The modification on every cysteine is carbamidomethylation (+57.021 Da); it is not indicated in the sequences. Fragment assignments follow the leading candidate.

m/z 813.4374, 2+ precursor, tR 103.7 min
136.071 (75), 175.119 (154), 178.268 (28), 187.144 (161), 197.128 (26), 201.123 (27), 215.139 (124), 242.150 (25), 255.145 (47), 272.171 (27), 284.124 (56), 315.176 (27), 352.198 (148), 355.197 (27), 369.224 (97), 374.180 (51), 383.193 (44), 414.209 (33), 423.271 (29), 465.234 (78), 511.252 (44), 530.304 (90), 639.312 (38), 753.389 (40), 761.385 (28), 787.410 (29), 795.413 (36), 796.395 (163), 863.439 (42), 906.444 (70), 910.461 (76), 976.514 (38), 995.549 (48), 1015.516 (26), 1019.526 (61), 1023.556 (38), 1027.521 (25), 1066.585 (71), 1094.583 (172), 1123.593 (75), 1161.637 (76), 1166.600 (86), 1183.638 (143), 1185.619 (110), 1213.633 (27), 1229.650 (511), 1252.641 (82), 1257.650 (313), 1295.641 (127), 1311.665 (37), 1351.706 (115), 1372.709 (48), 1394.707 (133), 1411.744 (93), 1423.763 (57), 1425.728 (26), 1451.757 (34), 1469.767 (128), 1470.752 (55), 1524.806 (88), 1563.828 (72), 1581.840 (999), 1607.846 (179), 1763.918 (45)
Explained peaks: 1229.65 a11, 1257.65 b11, 1094.58 b10, 187.14 a2, 175.12 y1, 352.20 y3-NH3, 1394.71 y12-NH3, 1295.64 y11-NH3, 215.14 b2, 369.22 y3, 1411.74 y12, 1524.81 y13, 465.23 b4, 910.46 b8, 1161.64 y10, 1066.59 a10, 1423.76 a13, 995.55 a9, 255.15 y2-NH3, 511.25 int. IVE[+21.9819]F, 1023.56 b9, 1451.76 b13, 272.17 y2, 197.13 b2-H2O
ID: TIVEFLGQIAYPPR plus a sodium ion in place of a proton (+21.982 Da), site not determined (0.90)

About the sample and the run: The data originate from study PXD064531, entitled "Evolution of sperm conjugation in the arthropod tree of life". Spermatostyles microdissected from seminal vesicles, sperm removed, solubilised in Laemmli buffer, separated by SDS-PAGE into 4 slices, in-gel trypsin digestion; nanoLC C18 90 min gradient on Orbitrap Fusion Lumos, data-dependent top-20 CID MS/MS. Conditions of this sample: organism: Cuerna striata; material: spermatostyles (pooled from several males); extract: SDS-PAGE gel slice, in-gel tryptic digest; fraction: gel slice 4. Proteolysis was carried out with trypsin. Tandem mass spectra were obtained on Orbitrap Fusion Lumos.